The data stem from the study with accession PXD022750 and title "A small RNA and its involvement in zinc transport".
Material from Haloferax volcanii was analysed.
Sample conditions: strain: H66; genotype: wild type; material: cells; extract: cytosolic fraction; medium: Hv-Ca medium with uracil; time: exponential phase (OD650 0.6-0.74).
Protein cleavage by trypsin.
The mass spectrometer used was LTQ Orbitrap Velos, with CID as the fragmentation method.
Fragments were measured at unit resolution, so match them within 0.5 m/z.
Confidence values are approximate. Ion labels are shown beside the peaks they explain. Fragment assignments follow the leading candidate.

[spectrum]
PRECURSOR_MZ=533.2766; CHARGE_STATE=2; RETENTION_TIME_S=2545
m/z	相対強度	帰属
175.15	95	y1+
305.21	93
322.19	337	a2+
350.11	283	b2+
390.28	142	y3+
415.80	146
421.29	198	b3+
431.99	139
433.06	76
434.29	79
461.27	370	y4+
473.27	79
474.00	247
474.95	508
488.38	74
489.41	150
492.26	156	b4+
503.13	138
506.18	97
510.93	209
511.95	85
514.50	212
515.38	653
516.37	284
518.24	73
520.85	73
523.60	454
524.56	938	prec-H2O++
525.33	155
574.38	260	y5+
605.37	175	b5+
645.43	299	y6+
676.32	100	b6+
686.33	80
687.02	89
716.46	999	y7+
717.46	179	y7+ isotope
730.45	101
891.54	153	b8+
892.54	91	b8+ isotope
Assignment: WYAALATNR (secure, 99%)
Chemical formula: C49H72N14O13; Calculated monoisotopic mass: 1064.5403 Da; Mass error: -1.6 ppm; Matched intensity: 53%; Cleavages seen: 6 of 8; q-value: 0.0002; From protein: ABC transporter permease (JK351_14505, A0A8T5CEL9); Taxon: Haloferax volcanii; Precursor neutral mass: 1064.539 Da; Residues the ladder does not order: W1-Y2, T7-N8